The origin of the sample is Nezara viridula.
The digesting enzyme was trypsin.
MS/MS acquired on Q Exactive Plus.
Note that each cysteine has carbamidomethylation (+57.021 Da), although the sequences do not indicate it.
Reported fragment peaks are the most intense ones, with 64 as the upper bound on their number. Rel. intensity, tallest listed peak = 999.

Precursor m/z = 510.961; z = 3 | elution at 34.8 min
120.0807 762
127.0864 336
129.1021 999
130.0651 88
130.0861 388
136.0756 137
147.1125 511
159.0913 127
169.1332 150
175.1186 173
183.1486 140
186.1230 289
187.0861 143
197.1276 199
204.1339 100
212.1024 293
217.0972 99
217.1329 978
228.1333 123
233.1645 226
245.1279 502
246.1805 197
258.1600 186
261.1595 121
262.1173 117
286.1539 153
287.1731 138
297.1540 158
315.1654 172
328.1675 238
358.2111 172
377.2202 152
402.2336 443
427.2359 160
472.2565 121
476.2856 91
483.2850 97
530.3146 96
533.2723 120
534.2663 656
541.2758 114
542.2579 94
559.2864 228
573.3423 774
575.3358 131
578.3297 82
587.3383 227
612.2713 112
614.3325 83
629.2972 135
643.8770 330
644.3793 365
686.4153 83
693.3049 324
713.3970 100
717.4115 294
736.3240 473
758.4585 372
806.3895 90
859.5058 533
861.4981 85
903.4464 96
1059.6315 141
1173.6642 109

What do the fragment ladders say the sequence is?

The precursor sits at m/z 510.961 with charge 3+, so the neutral mass is 1529.861 Da.

y series, read from the C-terminus, beginning at water plus a proton (19.018):
y1 147.1125: +128.0947 = K
y2 246.1805: +99.0680 = V
y3 377.2202: +131.0397 = M
y4 476.2856: +99.0654 = V
y5 573.3423: +97.0567 = P
y7 758.4585: +185.1162 = a mass that would fit G + K
y8 859.5058: +101.0473 = T
y(n) 1173.6642: +314.1584 = a mass that would fit K + W
From the last y ion to the intact peptide (MH+): 357.20 = a gap, left open

b series | from N-terminus | start H+ (1.007):
b2 245.1279: +244.1206 = a mass that would fit F + P, or L/I + M
b3 358.2111: +113.0832 = L/I
b4 472.2565: +114.0454 = N
b5 559.2864: +87.0299 = S

Joining the ladders at b 559.2864 and y 859.5058: 113.08 = L/I

Sequence with mass gaps: [244.1206]LNSLT[185.1162]PVMVK. Mass does not tell L from I, so L stands for either.

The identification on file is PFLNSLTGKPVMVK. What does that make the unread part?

PF weighs 244.121, for the gap of 244.1206.
GK weighs 185.116, for the gap of 185.1162.
Total: 1529.864 Da calculated, 1529.861 Da from the precursor.

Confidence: 0.99
Fragment matches:
y1: 147.1125
y2: 246.1805
y3: 377.2202
y4: 476.2856
y5: 573.3423
y5++: 287.1731
y7: 758.4585
y8: 859.5058
y10++: 530.3146
y11: 1173.6642
y11++: 587.3383
y12++: 643.8770
y13++: 717.4115
b2: 245.1279
b3: 358.2111
b4: 472.2565
b5: 559.2864
y1-H2O: 129.1021
y1-NH3: 130.0861
y11-H2O++: 578.3297
b5-H2O: 541.2758
b5-NH3: 542.2579
a2: 217.1329
int(PV-CO): 169.1332
int(GK): 186.1230
int(PV): 197.1276
int(LN): 228.1333
int(FL-CO): 233.1645
int(FL): 261.1595
int(LNS-H2O): 297.1540
int(LNS): 315.1654
int(PVM): 328.1675
int(PVMV): 427.2359
Imm-F: 120.0807
y12++ isotope: 644.3793